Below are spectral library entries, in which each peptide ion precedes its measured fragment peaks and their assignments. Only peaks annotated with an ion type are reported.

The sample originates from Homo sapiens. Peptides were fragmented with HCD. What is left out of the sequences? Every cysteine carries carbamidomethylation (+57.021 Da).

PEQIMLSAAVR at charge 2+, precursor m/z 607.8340
175.119 [316] (y1)
199.108 [428] (a2)
227.103 [704] (b2)
355.161 [835] (b3)
440.250 [120] (a4)
468.245 [196] (b4)
485.780 [160] (y9-H2O 2+)
503.289 [578] (y5)
616.380 [450] (y6)
747.419 [1000] (y7)
860.501 [639] (y8)
988.559 [627] (y9)
1117.598 [246] (y10)
Assignment confidence: very strong

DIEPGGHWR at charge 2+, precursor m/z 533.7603
110.072 [28] (imm(H))
175.120 [93] (y1)
201.125 [836] (a2)
229.120 [403] (b2)
243.136 [25] (int. IE)
355.181 [109] (y6 2+)
358.163 [108] (b3)
361.201 [65] (y2)
410.697 [95] (y7-H2O 2+)
498.265 [28] (y3)
555.282 [42] (y4)
612.302 [88] (y5)
692.327 [15] (y6-NH3)
709.357 [1000] (y6)
820.391 [27] (y7-H2O)
838.401 [146] (y7)
Assignment confidence: very strong